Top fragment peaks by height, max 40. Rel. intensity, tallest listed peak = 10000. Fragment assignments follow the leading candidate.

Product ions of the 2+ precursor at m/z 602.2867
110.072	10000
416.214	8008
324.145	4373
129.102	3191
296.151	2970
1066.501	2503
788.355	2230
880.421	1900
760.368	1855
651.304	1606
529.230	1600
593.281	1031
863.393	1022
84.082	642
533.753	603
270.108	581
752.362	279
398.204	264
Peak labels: 416.21 -> y4 | 752.36 -> y7 | 880.42 -> y8 | 1066.50 -> y9 | 533.75 -> y9++ | 324.15 -> b2 | 651.30 -> b5 | 788.36 -> b6 | 529.23 -> b9++ | 129.10 -> y1-H2O | 398.20 -> y4-H2O | 863.39 -> y8-NH3 | 296.15 -> a2 | 593.28 -> prec-H2O++ | 270.11 -> int. PGD | 84.08 -> imm K-NH3 | 110.07 -> imm H
Match: HWQQAHPGDK
ID confidence: 99%
PTMs: none
Molecular formula: C53H74N18O15
Theoretical neutral mass: 1202.5581 Da
Precursor mass error: +0.6 ppm
Organism: Pseudomonas putida
Observed mass: 1202.559 Da
Order not shown by the fragments: Q4-A5, P7-D9

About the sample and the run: The biological source of the sample is Pseudomonas putida KT2440. Peptides were generated by digestion with trypsin. Data were collected on LTQ Orbitrap XL.